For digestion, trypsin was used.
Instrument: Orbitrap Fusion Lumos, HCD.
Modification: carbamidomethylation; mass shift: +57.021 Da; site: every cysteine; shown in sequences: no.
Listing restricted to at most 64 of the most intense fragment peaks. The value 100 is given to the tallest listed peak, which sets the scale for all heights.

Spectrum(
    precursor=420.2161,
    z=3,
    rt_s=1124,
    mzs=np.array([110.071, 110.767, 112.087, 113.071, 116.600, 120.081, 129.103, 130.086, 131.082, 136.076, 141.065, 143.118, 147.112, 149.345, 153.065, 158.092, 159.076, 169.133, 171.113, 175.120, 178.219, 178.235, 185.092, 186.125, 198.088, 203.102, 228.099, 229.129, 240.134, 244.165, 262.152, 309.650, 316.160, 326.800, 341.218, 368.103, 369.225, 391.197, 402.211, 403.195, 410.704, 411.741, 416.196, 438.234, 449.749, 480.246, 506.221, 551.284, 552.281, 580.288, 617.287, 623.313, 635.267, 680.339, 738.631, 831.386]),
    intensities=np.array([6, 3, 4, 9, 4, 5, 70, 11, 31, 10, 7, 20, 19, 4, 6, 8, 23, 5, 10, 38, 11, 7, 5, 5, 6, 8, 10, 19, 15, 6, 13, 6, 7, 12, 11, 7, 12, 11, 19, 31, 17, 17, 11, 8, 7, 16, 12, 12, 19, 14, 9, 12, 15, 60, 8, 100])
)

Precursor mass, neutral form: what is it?
1257.626 Da [(m/z − 1.00728) × 3].

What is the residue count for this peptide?
11 residues.

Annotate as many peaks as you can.
112.087	R-NH3 immonium
143.118	a2
158.092	y1-NH3
171.113	b2
175.120	y1
262.152	y2
391.197	y3
416.196	y7²⁺
480.246	y8²⁺
506.221	y4
580.288	y10²⁺
635.267	y5
831.386	y7

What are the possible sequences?
VAEKPVEDESR
Match probability: 99%

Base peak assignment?
That peak, m/z 831.386, is y7: the last 7 residues (PVEDESR), charge 1+.

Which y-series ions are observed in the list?
y1, y2, y3, y4, y5, y7, y8 and y10.

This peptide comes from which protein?
Inter-alpha-trypsin inhibitor heavy chain H4 (ITIH4, Q3T052, Bos taurus), residues 605 to 615.